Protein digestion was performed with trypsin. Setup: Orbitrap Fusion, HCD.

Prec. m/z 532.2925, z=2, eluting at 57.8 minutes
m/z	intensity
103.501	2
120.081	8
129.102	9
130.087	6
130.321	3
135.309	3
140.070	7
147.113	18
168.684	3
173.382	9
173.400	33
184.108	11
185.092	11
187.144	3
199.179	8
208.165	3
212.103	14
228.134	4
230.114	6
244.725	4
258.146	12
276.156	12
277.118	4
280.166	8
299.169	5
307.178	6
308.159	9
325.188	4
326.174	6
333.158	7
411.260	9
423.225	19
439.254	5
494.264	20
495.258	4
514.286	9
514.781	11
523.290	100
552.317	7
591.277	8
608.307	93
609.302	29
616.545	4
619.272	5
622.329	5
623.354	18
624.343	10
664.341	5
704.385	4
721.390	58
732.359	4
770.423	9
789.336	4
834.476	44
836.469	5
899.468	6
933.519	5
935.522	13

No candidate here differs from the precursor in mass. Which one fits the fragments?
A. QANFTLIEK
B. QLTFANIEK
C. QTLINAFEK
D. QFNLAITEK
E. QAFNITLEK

Answer: C
How many b and y ions match? 3 for A, 4 for B, 9 for C, 3 for D and 3 for E.

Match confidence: 0.99
Fragment annotation: 147.113 (y1) | 276.156 (y2) | 423.225 (y3) | 494.264 (y4) | 608.307 (y5) | 721.390 (y6) | 834.476 (y7) | 935.522 (y8) | 230.114 (b2) | 129.102 (y1-H2O) | 130.087 (y1-NH3) | 258.146 (y2-H2O) | 591.277 (y5-NH3) | 212.103 (b2-H2O) | 325.188 (b3-H2O) | 326.174 (b3-NH3) | 439.254 (b4-NH3) | 552.317 (b5-H2O) | 623.354 (b6-H2O) | 624.343 (b6-NH3) | 770.423 (b7-H2O) | 899.468 (b8-H2O) | 523.290 (parent-H2O²⁺) | 228.134 (IN internal) | 277.118 (FE internal) | 333.158 (NAF internal) | 120.081 (Imm-F)